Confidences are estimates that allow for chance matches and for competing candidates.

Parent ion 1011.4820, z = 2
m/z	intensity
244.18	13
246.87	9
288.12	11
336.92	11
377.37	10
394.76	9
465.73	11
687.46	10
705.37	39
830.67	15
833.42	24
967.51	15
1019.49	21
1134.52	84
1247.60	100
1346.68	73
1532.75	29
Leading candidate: TTSEAWVLDADQPQGTFR
P(correct): 0.90
Modifications: none
Chemical formula: C88H132N24O31
Error: +0.2 ppm
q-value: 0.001
Precursor neutral mass: 2020.949 Da
Peak assignments:
  705.37 y6
  833.42 y7
  1019.49 y9
  1134.52 y10
  1247.60 y11
  1346.68 y12
  1532.75 y13
  288.12 int SEA

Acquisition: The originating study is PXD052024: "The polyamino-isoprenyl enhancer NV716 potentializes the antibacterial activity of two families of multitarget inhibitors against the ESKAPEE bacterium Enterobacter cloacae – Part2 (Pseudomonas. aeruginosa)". The sample was prepared from Pseudomonas aeruginosa BWHPSA046. Recorded for this sample: strain: PAO1; material: total cell lysate; extract: streptavidin enrichment of desthiobiotin-clicked proteins. Proteolysis: trypsin. These spectra were measured on Q Exactive Plus. Fragments with a clear isotope pattern were recalculated as singly charged ions.